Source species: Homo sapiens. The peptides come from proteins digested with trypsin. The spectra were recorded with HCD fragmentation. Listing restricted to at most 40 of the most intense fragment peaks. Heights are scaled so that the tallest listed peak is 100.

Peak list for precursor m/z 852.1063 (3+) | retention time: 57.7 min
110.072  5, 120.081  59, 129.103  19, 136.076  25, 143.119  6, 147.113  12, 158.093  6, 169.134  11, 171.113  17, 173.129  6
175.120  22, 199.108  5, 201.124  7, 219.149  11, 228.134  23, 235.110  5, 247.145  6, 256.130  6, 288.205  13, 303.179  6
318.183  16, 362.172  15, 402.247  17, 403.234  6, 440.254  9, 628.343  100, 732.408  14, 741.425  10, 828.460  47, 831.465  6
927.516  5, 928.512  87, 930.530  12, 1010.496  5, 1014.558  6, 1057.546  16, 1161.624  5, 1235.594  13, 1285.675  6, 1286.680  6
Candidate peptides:
* KTLNPVFDQSFDFSVSLPEVQR at M+1 | highly likely, 90%
Theoretical neutral mass: 2552.2911 Da | From protein: Extended synaptotagmin-2 (ESYT2, A0FGR8) | Species: Homo sapiens | Precursor neutral mass: 2553.297 Da (M+1 peak)
Matched peaks: {"y1": 175.120, "y2": 303.179, "y3": 402.247, "y5": 628.343, "y6": 741.425, "y7": 828.460, "y8": 927.516, "y9": 1014.558, "y10": 1161.624, "y1-NH3": 158.093, "b4-NH3": 440.254, "int(SL-CO)": 173.129, "int(SL)": 201.124, "int(VF-CO)": 219.149, "int(LN)": 228.134, "int(SF)": 235.110, "int(VF)": 247.145, "int(VFD)": 362.172, "imm(F)": 120.081, "y8 13C": 928.512}